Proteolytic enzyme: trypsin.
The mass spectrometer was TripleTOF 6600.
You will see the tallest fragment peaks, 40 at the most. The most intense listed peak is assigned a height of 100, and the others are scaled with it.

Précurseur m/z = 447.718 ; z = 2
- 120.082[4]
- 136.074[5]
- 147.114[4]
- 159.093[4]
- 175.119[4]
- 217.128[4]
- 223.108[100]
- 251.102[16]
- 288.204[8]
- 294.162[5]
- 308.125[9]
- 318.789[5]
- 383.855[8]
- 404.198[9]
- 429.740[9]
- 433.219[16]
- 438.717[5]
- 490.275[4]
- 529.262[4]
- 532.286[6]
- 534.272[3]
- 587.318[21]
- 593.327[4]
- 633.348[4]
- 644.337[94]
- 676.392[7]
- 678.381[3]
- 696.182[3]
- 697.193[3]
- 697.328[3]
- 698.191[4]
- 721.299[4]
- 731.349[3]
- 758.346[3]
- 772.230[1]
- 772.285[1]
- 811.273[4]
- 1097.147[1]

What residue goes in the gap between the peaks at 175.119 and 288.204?
Subtraction gives 113.085, which matches the residue mass of leucine or isoleucine (L/I) (113.084).

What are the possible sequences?
SYGPSDLR, 98%

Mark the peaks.
y1	175.119
y2	288.204
y5	587.318
y5 2+	294.162
y6	644.337
y7 2+	404.198
b2	251.102
b3	308.125
a2	223.108
precursor-H2O 2+	438.717
Imm-Y	136.074

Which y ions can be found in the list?
y1, y2, y5, y6 and y7.

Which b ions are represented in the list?
b2 and b3.

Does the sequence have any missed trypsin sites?
The peptide contains none.

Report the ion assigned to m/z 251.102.
The ion observed at m/z 251.102 is b2. It represents the first 2 residues (SY), charge 1+.